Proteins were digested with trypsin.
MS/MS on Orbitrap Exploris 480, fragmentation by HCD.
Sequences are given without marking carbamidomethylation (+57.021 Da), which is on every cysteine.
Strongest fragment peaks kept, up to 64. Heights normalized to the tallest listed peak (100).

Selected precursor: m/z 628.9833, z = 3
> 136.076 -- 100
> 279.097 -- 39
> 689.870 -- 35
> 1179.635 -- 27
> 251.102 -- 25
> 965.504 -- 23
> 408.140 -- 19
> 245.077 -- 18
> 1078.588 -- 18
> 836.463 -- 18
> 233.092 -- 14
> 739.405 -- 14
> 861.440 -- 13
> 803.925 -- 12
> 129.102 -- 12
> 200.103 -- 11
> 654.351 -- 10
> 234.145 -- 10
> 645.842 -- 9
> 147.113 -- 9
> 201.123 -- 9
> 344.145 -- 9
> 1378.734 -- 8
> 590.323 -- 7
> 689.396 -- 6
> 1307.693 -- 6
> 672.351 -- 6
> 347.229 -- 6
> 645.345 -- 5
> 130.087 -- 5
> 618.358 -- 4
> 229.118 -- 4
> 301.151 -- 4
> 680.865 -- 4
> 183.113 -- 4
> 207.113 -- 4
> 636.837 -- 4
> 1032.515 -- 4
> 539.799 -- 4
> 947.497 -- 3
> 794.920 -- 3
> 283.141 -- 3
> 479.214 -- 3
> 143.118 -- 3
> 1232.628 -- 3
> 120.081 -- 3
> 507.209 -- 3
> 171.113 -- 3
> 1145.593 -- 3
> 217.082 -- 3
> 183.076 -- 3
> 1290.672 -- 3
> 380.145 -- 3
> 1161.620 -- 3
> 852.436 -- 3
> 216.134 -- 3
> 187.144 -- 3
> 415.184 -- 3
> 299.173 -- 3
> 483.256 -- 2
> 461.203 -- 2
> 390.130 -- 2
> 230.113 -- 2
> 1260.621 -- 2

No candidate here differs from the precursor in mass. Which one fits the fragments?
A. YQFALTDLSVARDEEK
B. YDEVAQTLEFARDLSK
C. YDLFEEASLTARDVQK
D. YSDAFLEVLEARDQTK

Option B. Matched b and y ions per candidate: 2 for A, 22 for B, 4 for C and 3 for D.

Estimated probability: 99%
Peak assignments: y1 (147.113) | y2 (234.145) | y3 (347.229) | y5 (618.358) | y6 (689.396) | y7 (836.463) | y8 (965.504) | y8(2+) (483.256) | y9 (1078.588) | y9(2+) (539.799) | y10 (1179.635) | y10(2+) (590.323) | y11 (1307.693) | y11(2+) (654.351) | y12 (1378.734) | y12(2+) (689.870) | y13(2+) (739.405) | y14(2+) (803.925) | y15(2+) (861.440) | b2 (279.097) | b3 (408.140) | b4 (507.209) | y1-H2O (129.102) | y1-NH3 (130.087) | y2-H2O (216.134) | y8-H2O (947.497) | y10-H2O (1161.620) | y11-NH3 (1290.672) | y11-H2O(2+) (645.345) | y11-NH3(2+) (645.842) | y12-H2O(2+) (680.865) | y14-H2O(2+) (794.920) | y15-H2O(2+) (852.436) | b3-H2O (390.130) | a2 (251.102) | a3 (380.145) | a4 (479.214) | internal-VA-CO (143.118) | internal-VA (171.113) | internal-LS-H2O (183.113) | internal-AQ (200.103) | internal-LS (201.123) | internal-DE-CO (217.082) | internal-EV (229.118) | internal-QT (230.113) | internal-DE (245.077) | internal-AQT-H2O (283.141) | internal-VAQ (299.173) | internal-AQT (301.151) | internal-DEV (344.145) | internal-DEVA (415.184) | imm F (120.081) | imm Y (136.076)